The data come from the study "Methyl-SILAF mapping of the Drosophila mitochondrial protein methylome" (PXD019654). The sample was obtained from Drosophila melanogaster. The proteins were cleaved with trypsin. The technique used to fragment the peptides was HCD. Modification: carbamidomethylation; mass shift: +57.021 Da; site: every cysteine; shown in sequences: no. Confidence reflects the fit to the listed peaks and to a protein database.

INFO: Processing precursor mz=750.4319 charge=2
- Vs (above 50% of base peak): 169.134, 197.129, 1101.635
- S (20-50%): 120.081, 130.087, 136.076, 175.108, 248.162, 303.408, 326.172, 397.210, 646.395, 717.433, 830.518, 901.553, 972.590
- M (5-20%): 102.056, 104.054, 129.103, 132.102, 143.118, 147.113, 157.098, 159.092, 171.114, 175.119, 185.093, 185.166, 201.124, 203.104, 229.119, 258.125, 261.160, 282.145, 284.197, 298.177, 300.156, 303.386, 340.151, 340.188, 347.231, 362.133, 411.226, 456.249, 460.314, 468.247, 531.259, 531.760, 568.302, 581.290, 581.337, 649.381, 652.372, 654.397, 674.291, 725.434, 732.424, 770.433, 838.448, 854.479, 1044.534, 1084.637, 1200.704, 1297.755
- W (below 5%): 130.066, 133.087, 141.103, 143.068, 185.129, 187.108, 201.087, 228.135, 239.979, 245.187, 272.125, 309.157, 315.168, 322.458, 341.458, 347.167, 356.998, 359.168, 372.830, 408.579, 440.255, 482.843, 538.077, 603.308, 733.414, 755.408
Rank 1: TTPVEAALAWLVTK
Confidence in the match: 99%
PTMs: none; Molecular formula: C70H114N16O20; Intensity explained: 46%; Bond coverage: 12 of 13; Order not fixed by the main ion series: none
Ions assigned: 1101.635 [y(10)], 326.172 [PVE internal], 972.590 [y(9)], 717.433 [y(6)], 830.518 [y(7)], 130.087 [y(1)-NH3], 901.553 [y(8)], 248.162 [y(2)], 646.395 [y(5)], 397.210 [PVEA internal], 175.108 [a(2)], 1297.755 [y(12)], 649.381 [y(12)++], 203.104 [b(2)], 460.314 [y(4)], 468.247 [PVEAA internal], 129.103 [y(1)-H2O], 347.231 [y(3)], 1200.704 [y(11)], 147.113 [y(1)], 159.092 [W immonium], 298.177 [TPV internal], 300.156 [b(3)], 282.145 [b(3)-H2O], 185.093 [b(2)-H2O], 102.056 [E immonium], 581.290 [b(6)-H2O], 272.125 [EAA internal]